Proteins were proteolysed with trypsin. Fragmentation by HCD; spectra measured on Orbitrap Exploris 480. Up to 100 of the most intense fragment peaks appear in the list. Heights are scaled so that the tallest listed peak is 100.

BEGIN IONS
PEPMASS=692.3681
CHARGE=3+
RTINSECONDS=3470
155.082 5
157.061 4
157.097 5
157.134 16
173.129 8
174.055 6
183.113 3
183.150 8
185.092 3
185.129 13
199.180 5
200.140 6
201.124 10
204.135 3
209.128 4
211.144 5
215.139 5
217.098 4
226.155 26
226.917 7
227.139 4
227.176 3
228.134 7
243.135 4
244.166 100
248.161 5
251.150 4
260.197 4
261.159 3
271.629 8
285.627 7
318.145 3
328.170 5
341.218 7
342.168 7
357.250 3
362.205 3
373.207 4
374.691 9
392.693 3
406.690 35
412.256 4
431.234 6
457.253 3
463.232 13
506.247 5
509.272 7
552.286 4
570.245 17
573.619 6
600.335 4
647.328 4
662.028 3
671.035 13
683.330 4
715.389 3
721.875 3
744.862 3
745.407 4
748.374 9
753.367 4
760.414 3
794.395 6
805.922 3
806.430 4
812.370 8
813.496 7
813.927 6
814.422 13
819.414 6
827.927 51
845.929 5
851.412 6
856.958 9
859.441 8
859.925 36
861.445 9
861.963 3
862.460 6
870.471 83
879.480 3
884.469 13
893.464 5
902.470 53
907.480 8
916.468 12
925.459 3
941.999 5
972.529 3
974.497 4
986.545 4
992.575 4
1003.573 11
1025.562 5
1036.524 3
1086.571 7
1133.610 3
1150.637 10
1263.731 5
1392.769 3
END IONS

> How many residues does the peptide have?
It has 16 residues.

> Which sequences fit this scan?
M(+15.99)REHLELFW(+3.99)SRVNIPK - 0.85

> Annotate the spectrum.
b3(2+) = 217.098, y2-H2O = 226.155, y2-NH3 = 227.139, y2 = 244.166, b4(2+) = 285.627, b5(2+) = 342.168, y3 = 357.250, b6(2+) = 406.690, int(SRVN) = 457.253, b7(2+) = 463.232, b4-CH4SO = 506.247, b4 = 570.245, precursor-CH4SO(3+) = 671.035, b5 = 683.330, b11-NH3(2+) = 744.862, b6-CH4SO = 748.374, b11(2+) = 753.367, b12-NH3(2+) = 794.395, b6 = 812.370, y7 = 813.496, b13-NH3(2+) = 851.412, b13(2+) = 859.925, b14(2+) = 916.468, b7 = 925.459, y8-NH3 = 986.545, y8 = 1003.573, y9-NH3 = 1133.610, y9 = 1150.637, y10 = 1263.731, y11 = 1392.769

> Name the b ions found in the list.
b3, b4, b5, b6, b7, b11, b13 and b14.

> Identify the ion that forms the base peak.
What appears at m/z 244.166 is y2, namely the last 2 residues (PK), charge 1+.

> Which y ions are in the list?
y2, y3, y7, y8, y9, y10 and y11.